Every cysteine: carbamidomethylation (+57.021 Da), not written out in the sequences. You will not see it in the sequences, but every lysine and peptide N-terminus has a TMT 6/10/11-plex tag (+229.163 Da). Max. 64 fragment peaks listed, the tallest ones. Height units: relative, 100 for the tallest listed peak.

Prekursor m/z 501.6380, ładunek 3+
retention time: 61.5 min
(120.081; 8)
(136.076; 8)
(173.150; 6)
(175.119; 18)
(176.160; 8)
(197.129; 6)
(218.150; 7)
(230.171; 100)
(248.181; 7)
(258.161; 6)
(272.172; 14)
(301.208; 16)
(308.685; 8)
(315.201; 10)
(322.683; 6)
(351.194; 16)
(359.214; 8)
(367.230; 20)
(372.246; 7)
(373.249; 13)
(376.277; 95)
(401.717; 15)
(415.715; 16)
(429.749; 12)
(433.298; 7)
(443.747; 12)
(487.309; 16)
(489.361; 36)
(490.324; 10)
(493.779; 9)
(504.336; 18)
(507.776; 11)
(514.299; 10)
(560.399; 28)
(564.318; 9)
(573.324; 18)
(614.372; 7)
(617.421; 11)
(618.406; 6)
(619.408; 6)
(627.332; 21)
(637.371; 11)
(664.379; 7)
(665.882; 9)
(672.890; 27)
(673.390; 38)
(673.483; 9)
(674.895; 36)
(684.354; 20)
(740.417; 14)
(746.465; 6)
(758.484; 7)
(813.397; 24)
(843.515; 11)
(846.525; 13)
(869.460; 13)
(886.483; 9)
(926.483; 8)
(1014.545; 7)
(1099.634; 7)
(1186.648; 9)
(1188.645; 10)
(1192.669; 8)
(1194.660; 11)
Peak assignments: 376.277 (y1 +K); 489.361 (y2 +I); 560.399 (y3 +A); 673.483 (y4 +L); 301.208 (b1 +A); 351.194 (b4(2+) +ERD); 415.715 (b5(2+) +E); 1014.545 (b7 +LA); 507.776 (b7(2+)); 564.318 (b8(2+) +I); 684.354 (b4-NH3); 813.397 (b5-NH3); 926.483 (b6-NH3); 230.171 (whole tag)
Assignment: AERDELAIK
How sure: 0.99
Elemental formula: C60[13C]8H117N15[15N]2O20 | Cleavages seen: 6 of 8 | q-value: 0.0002 | Observed mass: 1501.892 Da | Order not fixed by the main ion series: E2-D4

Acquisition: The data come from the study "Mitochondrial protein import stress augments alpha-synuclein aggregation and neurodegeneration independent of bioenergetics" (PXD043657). Taxon: Mus musculus. Recorded for this sample: material: spinal cord, Triton X-100 insoluble fraction; extract: 0.5% Triton X-100 insoluble fraction. Digested with trypsin. Which instrument? Orbitrap Fusion Lumos.